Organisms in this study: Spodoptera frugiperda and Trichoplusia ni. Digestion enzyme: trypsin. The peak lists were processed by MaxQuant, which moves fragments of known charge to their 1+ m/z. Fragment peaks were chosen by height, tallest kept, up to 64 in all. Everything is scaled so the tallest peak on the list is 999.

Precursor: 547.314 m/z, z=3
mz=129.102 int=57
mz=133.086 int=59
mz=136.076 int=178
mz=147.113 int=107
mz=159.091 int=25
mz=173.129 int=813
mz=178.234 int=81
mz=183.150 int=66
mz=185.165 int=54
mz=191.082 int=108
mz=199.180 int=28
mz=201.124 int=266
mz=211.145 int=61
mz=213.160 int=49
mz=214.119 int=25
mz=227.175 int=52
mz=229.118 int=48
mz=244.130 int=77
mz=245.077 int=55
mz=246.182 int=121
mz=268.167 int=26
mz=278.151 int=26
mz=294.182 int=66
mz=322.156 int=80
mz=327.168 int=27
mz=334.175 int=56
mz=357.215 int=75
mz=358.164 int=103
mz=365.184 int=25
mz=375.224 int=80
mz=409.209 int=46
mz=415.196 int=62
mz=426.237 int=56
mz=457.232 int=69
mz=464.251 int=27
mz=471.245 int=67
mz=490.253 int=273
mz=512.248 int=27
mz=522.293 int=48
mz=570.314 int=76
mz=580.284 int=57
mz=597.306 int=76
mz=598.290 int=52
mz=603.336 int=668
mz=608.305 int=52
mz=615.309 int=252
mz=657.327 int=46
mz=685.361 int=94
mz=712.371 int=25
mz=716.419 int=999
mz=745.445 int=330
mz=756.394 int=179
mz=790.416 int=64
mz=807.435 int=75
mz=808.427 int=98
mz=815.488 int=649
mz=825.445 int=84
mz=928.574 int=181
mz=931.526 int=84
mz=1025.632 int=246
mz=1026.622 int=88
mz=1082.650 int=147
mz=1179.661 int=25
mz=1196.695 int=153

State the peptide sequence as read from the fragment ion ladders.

Precursor at m/z 547.314 and 3+, hence neutral mass 1638.920 Da.

y series from the C-terminal end, starting value H2O + H+ (19.018):
y1 147.113: +128.095 = K
y2 246.182: +99.069 = V
y3 375.224: +129.042 = E
y4 490.253: +115.029 = D
y5 603.336: +113.083 = L/I
y6 716.419: +113.083 = L/I
y7 815.488: +99.069 = V
y8 928.574: +113.086 = L/I
y9 1025.632: +97.058 = P
y10 1082.650: +57.018 = G
y11 1196.695: +114.045 = N
Between the last y ion and the whole peptide (MH+): 443.23 = a gap (residues unknown)

b series (read from the N-terminus; start 1.007, a proton):
b2 201.124: +200.117 = maybe L/I + S, or T + V; order not shown
b? 615.309: +414.185 = a gap (residues unknown)
b? 712.371: +97.062 = P
b? 825.445: +113.074 = L/I

Joining the ladders at b 201.124 and y 1196.695: 243.12 = maybe D + K, or G + W, or R + S; order not shown

Sequence with mass gaps: [200.117][243.12]NGPLVLLDEVK. I and L are not distinguished.

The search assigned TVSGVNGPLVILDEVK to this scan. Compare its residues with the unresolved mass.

TV accounts for the 200.117 gap (calc. 200.116).
SGV accounts for the 243.12 gap (calc. 243.122).
The peptide's calculated mass is 1638.919 Da.

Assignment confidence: very strong
Fragment ions: 129.102 y1-H2O, 147.113 y1, 173.129 a2, 183.150 int. PL-CO, 185.165 int. LV-CO, 199.180 int. IL-CO, 201.124 b2, 211.145 int. PL, 213.160 int. LV, 214.119 int. VN, 227.175 int. IL, 229.118 int. LD, 244.130 int. VSG, 245.077 int. DE, 246.182 y2, 268.167 int. GPL, 327.168 b4-H2O, 357.215 y3-H2O, 358.164 int. LDE, 375.224 y3, 426.237 b5-H2O, 457.232 int. LDEV, 471.245 int. ILDE, 490.253 y4, 597.306 b7-H2O, 598.290 b7-NH3, 603.336 y5, 615.309 b7, 712.371 b8, 716.419 y6, 807.435 b9-H2O, 808.427 b9-NH3, 815.488 y7, 825.445 b9, 928.574 y8, 1025.632 y9, 1082.650 y10, 1179.661 y11-NH3, 1196.695 y11